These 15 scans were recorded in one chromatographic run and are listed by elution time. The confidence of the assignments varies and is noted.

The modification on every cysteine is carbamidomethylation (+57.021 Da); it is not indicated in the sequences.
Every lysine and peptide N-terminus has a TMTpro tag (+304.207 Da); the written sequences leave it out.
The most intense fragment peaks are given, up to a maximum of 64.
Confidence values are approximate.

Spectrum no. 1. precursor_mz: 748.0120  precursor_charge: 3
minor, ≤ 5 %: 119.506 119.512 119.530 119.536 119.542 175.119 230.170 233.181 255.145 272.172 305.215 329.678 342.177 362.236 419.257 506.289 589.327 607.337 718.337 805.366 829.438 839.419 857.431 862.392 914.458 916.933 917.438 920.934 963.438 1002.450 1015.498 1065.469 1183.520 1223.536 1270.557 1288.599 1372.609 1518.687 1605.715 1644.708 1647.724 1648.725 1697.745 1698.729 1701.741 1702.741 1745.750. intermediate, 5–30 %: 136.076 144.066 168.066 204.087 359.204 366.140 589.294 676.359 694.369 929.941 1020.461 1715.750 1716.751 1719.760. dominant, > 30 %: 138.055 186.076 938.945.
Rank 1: GGSTSYGTGSETESPR + O-linked sugar of composition HexNAc1Hex1 (+365.132 Da) (site open) 90%
Neutral mass: 2241.014 Da
Identified fragments: [(136.076, "imm. Y"), (138.055, "oxonium HexNAc fragment"), (144.066, "oxonium HexNAc fragment"), (168.066, "oxonium HexNAc-2H2O"), (175.119, "y1"), (186.076, "oxonium HexNAc-H2O"), (204.087, "oxonium HexNAc"), (255.145, "y2-17"), (272.172, "y2"), (305.215, "tag ion"), (342.177, "y3-17"), (359.204, "y3"), (362.236, "b1"), (366.140, "oxonium HexHexNAc"), (419.257, "b2"), (506.289, "b3"), (589.294, "y5"), (589.327, "b4-18"), (607.337, "b4"), (676.359, "b5-18"), (694.369, "b5"), (718.337, "y6"), (805.366, "y7"), (829.438, "a6"), (839.419, "b6-18"), (857.431, "b6"), (862.392, "y8"), (914.458, "b7"), (938.945, "Y0(2+)"), (963.438, "y9"), (1002.450, "y10-18"), (1015.498, "b8"), (1020.461, "y10"), (1183.520, "y11"), (1270.557, "y12"), (1288.599, "b11"), (1518.687, "b13"), (1605.715, "b14")]

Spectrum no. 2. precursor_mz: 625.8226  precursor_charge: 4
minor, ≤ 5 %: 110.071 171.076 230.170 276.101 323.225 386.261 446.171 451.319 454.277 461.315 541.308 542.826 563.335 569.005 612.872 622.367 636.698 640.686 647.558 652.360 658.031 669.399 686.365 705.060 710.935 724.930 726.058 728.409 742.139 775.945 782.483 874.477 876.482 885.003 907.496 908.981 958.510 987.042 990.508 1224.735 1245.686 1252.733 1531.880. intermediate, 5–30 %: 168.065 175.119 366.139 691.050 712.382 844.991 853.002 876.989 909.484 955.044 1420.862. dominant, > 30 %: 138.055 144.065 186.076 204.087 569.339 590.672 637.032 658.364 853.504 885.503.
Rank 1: RPQIPTSPAPVM(ox)R with O-linked sugar of composition HexNAc2Hex2 (+730.264 Da); the site is not settled 90%
Neutral mass: 2499.261 Da
Identified fragments: [(138.055, "oxonium HexNAc fragment"), (144.065, "oxonium HexNAc fragment"), (168.065, "oxonium HexNAc-2H2O"), (175.119, "y1"), (186.076, "oxonium HexNAc-H2O"), (204.087, "oxonium HexNAc"), (366.139, "oxonium HexHexNAc"), (454.277, "y4-64"), (461.315, "b1"), (542.826, "b7(2+)"), (590.672, "Y0(3+)"), (622.367, "y6-64"), (658.364, "Y1(3+)"), (669.399, "b3-17"), (686.365, "y6"), (724.930, "b11(2+)"), (782.483, "b4-17"), (885.503, "Y0(2+)"), (907.496, "y9-64"), (987.042, "Y1(2+)"), (1224.735, "a9"), (1245.686, "y12-64"), (1252.733, "b9")]

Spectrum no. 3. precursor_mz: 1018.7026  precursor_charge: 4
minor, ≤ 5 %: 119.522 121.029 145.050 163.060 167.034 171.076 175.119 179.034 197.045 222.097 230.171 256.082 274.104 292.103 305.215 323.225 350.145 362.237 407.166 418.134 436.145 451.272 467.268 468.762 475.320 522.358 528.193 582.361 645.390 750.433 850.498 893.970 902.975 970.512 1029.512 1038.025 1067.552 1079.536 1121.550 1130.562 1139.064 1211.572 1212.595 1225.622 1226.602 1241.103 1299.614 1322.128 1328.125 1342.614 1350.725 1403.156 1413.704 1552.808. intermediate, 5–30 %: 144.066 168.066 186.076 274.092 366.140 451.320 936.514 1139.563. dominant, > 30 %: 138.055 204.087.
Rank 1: GANDSTSAMPEQMK carrying about 1997 Da of N-glycan of unsettled composition 90%
Neutral mass: 4070.781 Da
Identified fragments: [(138.055, "oxonium HexNAc fragment"), (144.066, "oxonium HexNAc fragment"), (168.066, "oxonium HexNAc-2H2O"), (186.076, "oxonium HexNAc-H2O"), (204.087, "oxonium HexNAc"), (305.215, "tag ion"), (362.237, "b1"), (366.140, "oxonium HexHexNAc"), (451.320, "y1"), (468.762, "y5(2+)"), (528.193, "oxonium Hex2HexNAc"), (582.361, "y2"), (936.514, "y5"), (1038.025, "Y0(2+)"), (1067.552, "y6"), (1139.563, "Y1(2+)"), (1212.595, "Y1+Fuc(2+)"), (1225.622, "y8"), (1241.103, "Y2(2+)"), (1322.128, "Y3(2+)"), (1403.156, "Y4(2+)"), (1413.704, "y10")]

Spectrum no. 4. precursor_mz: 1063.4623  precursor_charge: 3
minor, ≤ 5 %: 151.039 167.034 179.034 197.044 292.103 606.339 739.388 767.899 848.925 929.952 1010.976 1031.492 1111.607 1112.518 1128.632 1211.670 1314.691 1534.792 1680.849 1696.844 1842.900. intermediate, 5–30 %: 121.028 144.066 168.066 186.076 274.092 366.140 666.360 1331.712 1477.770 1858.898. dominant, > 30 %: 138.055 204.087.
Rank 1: no reliable match
Neutral mass: 3187.365 Da

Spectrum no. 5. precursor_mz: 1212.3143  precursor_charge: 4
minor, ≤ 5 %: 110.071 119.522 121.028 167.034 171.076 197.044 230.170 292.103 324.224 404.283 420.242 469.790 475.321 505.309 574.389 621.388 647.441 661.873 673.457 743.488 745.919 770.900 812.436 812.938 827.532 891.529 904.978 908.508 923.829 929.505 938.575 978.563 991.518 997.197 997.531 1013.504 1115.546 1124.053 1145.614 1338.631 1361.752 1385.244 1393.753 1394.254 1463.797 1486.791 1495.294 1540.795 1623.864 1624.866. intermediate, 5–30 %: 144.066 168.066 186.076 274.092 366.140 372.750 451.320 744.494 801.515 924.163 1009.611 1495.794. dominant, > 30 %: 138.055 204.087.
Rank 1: VAVVQHAPSESVDNASM(ox)PPVK carrying about 2060 Da of N-glycan of unsettled composition 90%
Neutral mass: 4845.228 Da
Identified fragments: [(110.071, "imm. H"), (138.055, "oxonium HexNAc fragment"), (144.066, "oxonium HexNAc fragment"), (168.066, "oxonium HexNAc-2H2O"), (186.076, "oxonium HexNAc-H2O"), (204.087, "oxonium HexNAc"), (274.092, "oxonium NeuAc-H2O"), (292.103, "oxonium NeuAc"), (324.224, "y3(2+)"), (366.140, "oxonium HexHexNAc"), (372.750, "y4(2+)"), (404.283, "b1"), (451.320, "y1"), (469.790, "b6(2+)"), (475.321, "b2"), (505.309, "b7(2+)"), (574.389, "b3"), (647.441, "y3"), (661.873, "b10(2+)"), (673.457, "b4"), (744.494, "y4"), (745.919, "b12-18(2+)"), (801.515, "b5"), (812.436, "b13(2+)"), (812.938, "b13(2+) M+1"), (827.532, "y5-64"), (891.529, "y5"), (904.978, "b15(2+)"), (929.505, "Y0(3+)"), (938.575, "b6"), (978.563, "y6"), (997.197, "Y1(3+)"), (997.531, "Y1(3+) M+1"), (1009.611, "b7"), (1013.504, "b17-17(2+)"), (1393.753, "Y0(2+)"), (1394.254, "Y0(2+) M+1"), (1495.294, "Y1(2+)"), (1495.794, "Y1(2+) M+1"), (1623.864, "b13"), (1624.866, "b13 M+1")]

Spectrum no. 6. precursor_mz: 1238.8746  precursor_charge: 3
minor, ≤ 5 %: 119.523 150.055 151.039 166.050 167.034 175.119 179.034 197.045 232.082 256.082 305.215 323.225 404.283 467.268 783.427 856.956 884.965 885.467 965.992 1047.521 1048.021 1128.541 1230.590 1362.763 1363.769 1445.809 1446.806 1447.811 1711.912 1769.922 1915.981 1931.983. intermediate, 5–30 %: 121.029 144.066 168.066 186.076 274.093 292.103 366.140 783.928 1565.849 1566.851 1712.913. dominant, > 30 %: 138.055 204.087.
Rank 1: VLN(HexNAc4Hex5Fuc1NeuAc2)ASAEAQR isolated at M+1 90%
Chemical formula: C141[13C]7H246N22[15N]2O84
Neutral mass: 3713.602 Da (M+1 peak)
Identified fragments: [(138.055, "oxonium HexNAc fragment"), (144.066, "oxonium HexNAc fragment"), (168.066, "oxonium HexNAc-2H2O"), (175.119, "y1"), (186.076, "oxonium HexNAc-H2O"), (204.087, "oxonium HexNAc"), (274.093, "oxonium NeuAc-H2O"), (292.103, "oxonium NeuAc"), (305.215, "tag ion"), (366.140, "oxonium HexHexNAc"), (404.283, "b1"), (783.427, "Y1(2+)"), (783.928, "Y1(2+) M+1"), (884.965, "Y2(2+)"), (885.467, "Y2(2+) M+1"), (965.992, "Y3(2+)"), (1362.763, "Y0"), (1363.769, "Y0 M+1"), (1565.849, "Y1"), (1566.851, "Y1 M+1"), (1711.912, "Y1+Fuc"), (1712.913, "Y1+Fuc M+1")]

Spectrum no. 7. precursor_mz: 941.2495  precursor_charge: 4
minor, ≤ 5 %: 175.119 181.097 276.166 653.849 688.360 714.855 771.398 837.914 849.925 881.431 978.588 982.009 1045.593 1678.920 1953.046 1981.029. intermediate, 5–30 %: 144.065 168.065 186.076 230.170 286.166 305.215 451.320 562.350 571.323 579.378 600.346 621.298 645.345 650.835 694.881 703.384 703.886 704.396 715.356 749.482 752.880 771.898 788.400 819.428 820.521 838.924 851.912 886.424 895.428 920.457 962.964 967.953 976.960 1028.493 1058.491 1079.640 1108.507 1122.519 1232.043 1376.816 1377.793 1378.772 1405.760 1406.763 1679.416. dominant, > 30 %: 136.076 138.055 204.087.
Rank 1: no confident match
Neutral mass: 3760.969 Da

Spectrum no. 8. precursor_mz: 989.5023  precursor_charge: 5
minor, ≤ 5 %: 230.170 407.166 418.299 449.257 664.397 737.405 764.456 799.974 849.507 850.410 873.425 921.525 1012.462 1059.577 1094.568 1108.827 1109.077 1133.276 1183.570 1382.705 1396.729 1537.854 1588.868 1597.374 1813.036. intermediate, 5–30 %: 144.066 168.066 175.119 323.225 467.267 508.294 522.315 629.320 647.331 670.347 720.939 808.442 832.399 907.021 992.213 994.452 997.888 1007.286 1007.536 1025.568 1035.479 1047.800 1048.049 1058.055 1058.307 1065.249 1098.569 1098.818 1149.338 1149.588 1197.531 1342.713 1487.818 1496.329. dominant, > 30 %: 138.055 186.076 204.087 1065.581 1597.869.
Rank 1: none found
Neutral mass: 4942.475 Da

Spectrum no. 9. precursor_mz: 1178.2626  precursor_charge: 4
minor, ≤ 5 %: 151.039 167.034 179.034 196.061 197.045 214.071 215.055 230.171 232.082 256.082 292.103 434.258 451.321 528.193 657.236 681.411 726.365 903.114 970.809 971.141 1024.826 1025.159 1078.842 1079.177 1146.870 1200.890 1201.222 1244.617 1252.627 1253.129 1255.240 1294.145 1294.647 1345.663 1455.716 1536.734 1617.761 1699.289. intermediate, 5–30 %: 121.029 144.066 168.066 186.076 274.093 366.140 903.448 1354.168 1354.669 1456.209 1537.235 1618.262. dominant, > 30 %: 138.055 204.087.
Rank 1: EYESYSDFERN(HexNAc4Hex5NeuAc2)VTEK isolated at M+1 90%
Chemical formula: C182[13C]14H304N28[15N]4O99
Neutral mass: 4709.021 Da (M+1 peak)
Identified fragments: [(138.055, "oxonium HexNAc fragment"), (144.066, "oxonium HexNAc fragment"), (168.066, "oxonium HexNAc-2H2O"), (186.076, "oxonium HexNAc-H2O"), (204.087, "oxonium HexNAc"), (274.093, "oxonium NeuAc-H2O"), (292.103, "oxonium NeuAc"), (366.140, "oxonium HexHexNAc"), (434.258, "b1"), (451.321, "y1"), (528.193, "oxonium Hex2HexNAc"), (657.236, "oxonium HexHexNAcNeuAc"), (681.411, "y3"), (726.365, "b3"), (903.114, "Y1(3+)"), (903.448, "Y1(3+) M+1"), (970.809, "Y2(3+)"), (971.141, "Y2(3+) M+1"), (1024.826, "Y3(3+)"), (1025.159, "Y3(3+) M+1"), (1078.842, "Y4(3+)"), (1079.177, "Y4(3+) M+1"), (1252.627, "Y0(2+)"), (1253.129, "Y0(2+) M+1"), (1354.168, "Y1(2+)"), (1354.669, "Y1(2+) M+1"), (1455.716, "Y2(2+)"), (1456.209, "Y2(2+) M+1"), (1536.734, "Y3(2+)"), (1537.235, "Y3(2+) M+1"), (1617.761, "Y4(2+)"), (1618.262, "Y4(2+) M+1")]

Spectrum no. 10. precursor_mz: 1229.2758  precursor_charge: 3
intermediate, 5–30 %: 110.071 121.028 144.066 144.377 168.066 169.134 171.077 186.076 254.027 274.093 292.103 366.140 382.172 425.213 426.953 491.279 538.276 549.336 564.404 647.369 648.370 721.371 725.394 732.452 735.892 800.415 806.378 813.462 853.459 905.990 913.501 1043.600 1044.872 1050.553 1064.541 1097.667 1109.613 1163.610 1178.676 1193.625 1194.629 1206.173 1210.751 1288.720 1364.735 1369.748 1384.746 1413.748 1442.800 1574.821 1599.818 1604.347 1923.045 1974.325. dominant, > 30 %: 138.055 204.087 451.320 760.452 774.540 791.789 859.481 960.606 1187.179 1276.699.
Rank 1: EGETITEVIHGEPIIK with O-linked sugar of composition HexNAc2Hex2NeuAc2 (+1312.455 Da); the site is not settled 90%
Neutral mass: 3684.806 Da
Identified fragments: [(110.071, "imm. H"), (138.055, "oxonium HexNAc fragment"), (144.066, "oxonium HexNAc fragment"), (168.066, "oxonium HexNAc-2H2O"), (186.076, "oxonium HexNAc-H2O"), (204.087, "oxonium HexNAc"), (274.093, "oxonium NeuAc-H2O"), (292.103, "oxonium NeuAc"), (366.140, "oxonium HexHexNAc"), (451.320, "y1"), (491.279, "b2"), (549.336, "y7(2+)"), (564.404, "y2"), (647.369, "y15(3+)"), (721.371, "b4"), (735.892, "b11(2+)"), (774.540, "y4"), (791.789, "Y0(3+)"), (800.415, "b12(2+)"), (859.481, "Y1(3+)"), (960.606, "y6"), (1064.541, "b7"), (1097.667, "y7"), (1163.610, "b8"), (1187.179, "Y0(2+)"), (1210.751, "y8"), (1276.699, "b9"), (1288.720, "Y1(2+)"), (1413.748, "b10"), (1599.818, "b12"), (1923.045, "b15")]

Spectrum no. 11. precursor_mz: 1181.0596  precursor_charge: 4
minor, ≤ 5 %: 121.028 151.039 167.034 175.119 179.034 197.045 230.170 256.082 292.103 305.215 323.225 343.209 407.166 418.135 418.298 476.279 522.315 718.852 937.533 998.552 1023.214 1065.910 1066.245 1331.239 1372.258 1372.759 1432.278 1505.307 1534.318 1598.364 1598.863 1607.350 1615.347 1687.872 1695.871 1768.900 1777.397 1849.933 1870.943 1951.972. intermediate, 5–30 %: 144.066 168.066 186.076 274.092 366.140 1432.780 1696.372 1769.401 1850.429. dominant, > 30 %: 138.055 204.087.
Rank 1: unknown
Neutral mass: 4720.209 Da

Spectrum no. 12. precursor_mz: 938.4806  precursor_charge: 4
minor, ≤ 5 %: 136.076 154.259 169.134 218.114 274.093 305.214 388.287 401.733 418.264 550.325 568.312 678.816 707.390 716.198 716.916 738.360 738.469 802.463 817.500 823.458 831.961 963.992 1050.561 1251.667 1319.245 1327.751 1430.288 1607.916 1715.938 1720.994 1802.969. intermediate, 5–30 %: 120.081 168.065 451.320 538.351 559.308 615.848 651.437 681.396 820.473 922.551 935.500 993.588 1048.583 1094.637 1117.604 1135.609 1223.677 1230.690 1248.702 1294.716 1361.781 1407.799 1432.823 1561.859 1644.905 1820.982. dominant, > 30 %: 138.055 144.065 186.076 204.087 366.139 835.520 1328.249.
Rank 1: EATTIDLSILAETASPSLSK with O-linked sugar of composition HexNAc3Hex3 (+1095.397 Da); the site is not settled 90%
Neutral mass: 3749.893 Da
Identified fragments: [(138.055, "oxonium HexNAc fragment"), (144.065, "oxonium HexNAc fragment"), (168.065, "oxonium HexNAc-2H2O"), (186.076, "oxonium HexNAc-H2O"), (204.087, "oxonium HexNAc"), (305.214, "tag ion"), (366.139, "oxonium HexHexNAc"), (418.264, "y5(2+)"), (451.320, "y1"), (538.351, "y2"), (651.437, "y3"), (707.390, "b4"), (738.469, "y4"), (802.463, "b5-18"), (820.473, "b5"), (835.520, "y5"), (922.551, "y6"), (935.500, "b6"), (993.588, "y7"), (1048.583, "b7"), (1094.637, "y8"), (1117.604, "b8-18"), (1135.609, "b8"), (1223.677, "y9"), (1230.690, "b9-18"), (1248.702, "b9"), (1294.716, "y10"), (1328.249, "Y0(2+)"), (1361.781, "b10"), (1407.799, "y11"), (1432.823, "b11"), (1561.859, "b12"), (1607.916, "y13"), (1644.905, "b13-18"), (1715.938, "b14-18"), (1720.994, "y14"), (1802.969, "b15-18"), (1820.982, "b15")]

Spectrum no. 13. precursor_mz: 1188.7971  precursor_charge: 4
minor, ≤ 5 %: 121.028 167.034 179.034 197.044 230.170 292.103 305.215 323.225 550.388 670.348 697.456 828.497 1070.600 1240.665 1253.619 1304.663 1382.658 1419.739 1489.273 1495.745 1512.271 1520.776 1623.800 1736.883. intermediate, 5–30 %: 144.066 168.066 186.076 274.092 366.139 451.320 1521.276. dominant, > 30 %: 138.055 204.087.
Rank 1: unassigned
Neutral mass: 4751.159 Da

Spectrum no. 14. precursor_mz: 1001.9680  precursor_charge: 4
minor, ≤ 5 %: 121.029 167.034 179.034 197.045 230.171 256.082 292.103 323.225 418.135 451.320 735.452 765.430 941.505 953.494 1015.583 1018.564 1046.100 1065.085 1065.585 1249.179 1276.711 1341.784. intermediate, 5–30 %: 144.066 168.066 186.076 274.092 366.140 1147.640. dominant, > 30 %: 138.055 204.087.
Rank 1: N(HexNAc4Hex5NeuAc1)LSMPLLPADFHK 90%
Chemical formula: C157[13C]14H276N24[15N]4O77S
Error: -4.6 ppm
Neutral mass: 4003.843 Da
Identified fragments: [(138.055, "oxonium HexNAc fragment"), (144.066, "oxonium HexNAc fragment"), (168.066, "oxonium HexNAc-2H2O"), (186.076, "oxonium HexNAc-H2O"), (204.087, "oxonium HexNAc"), (274.092, "oxonium NeuAc-H2O"), (292.103, "oxonium NeuAc"), (366.140, "oxonium HexHexNAc"), (451.320, "y1"), (735.452, "y3"), (765.430, "Y1(3+)"), (1018.564, "y6"), (1046.100, "Y0(2+)"), (1147.640, "Y1(2+)"), (1249.179, "Y2(2+)"), (1341.784, "y9")]

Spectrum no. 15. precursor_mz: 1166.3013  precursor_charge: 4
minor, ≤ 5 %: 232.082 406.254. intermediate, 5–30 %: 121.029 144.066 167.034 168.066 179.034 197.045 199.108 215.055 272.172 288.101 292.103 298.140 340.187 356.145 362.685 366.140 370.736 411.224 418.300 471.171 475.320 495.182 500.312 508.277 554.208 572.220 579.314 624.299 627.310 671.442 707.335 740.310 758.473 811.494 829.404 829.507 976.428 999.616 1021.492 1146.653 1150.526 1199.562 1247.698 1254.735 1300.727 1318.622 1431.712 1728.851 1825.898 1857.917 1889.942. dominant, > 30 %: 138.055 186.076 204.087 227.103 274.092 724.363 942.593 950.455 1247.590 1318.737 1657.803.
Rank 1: LGPVSALGM(ox)TAPEEDTPAPELAPEAPEPPEEPR, carrying O-linked sugar of composition HexNAc1Hex1NeuAc2 (+947.323 Da) at an undetermined site 90%
Neutral mass: 4661.176 Da
Identified fragments: [(138.055, "oxonium HexNAc fragment"), (144.066, "oxonium HexNAc fragment"), (168.066, "oxonium HexNAc-2H2O"), (186.076, "oxonium HexNAc-H2O"), (199.108, "internal-TP"), (204.087, "oxonium HexNAc"), (227.103, "internal-PE"), (272.172, "y2"), (274.092, "oxonium NeuAc-H2O"), (292.103, "oxonium NeuAc"), (298.140, "internal-APE"), (340.187, "internal-PEL"), (356.145, "internal-PEE"), (362.685, "y6(2+)"), (366.140, "oxonium HexHexNAc"), (411.224, "internal-APEL"), (418.300, "b1"), (471.171, "internal-PEED"), (475.320, "b2"), (508.277, "internal-PAPEL"), (572.220, "internal-PEEDT"), (579.314, "internal-PAPELA"), (624.299, "y11(2+)"), (627.310, "y5"), (671.442, "b4"), (707.335, "y6-17"), (724.363, "y6"), (758.473, "b5"), (811.494, "b6-18"), (829.404, "y15(2+)"), (829.507, "b6"), (942.593, "b7"), (950.455, "y8"), (999.616, "b8"), (1021.492, "y9"), (1146.653, "b9"), (1247.590, "y11"), (1247.698, "b10"), (1254.735, "b11-64"), (1300.727, "b11-18"), (1318.622, "y12"), (1318.737, "b11"), (1431.712, "y13"), (1657.803, "y15"), (1728.851, "y16"), (1825.898, "y17"), (1857.917, "Y0(2+)"), (1889.942, "b16")]

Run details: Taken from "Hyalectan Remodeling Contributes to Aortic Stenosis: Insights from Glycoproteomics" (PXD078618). The sample is from Homo sapiens. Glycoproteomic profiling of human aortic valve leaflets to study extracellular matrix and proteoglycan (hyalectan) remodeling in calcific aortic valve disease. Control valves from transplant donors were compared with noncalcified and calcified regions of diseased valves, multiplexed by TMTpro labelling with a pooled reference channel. Recorded for this sample: material: aortic valve leaflet; extract: guanidine HCl extract, glycopeptide enriched (HILIC-Z); multiplexed groups: control valve, noncalcified and calcified regions of diseased valve, pooled reference. Digestion of the proteins employed trypsin. Note that the data were acquired on Orbitrap Ascend with HCD fragmentation.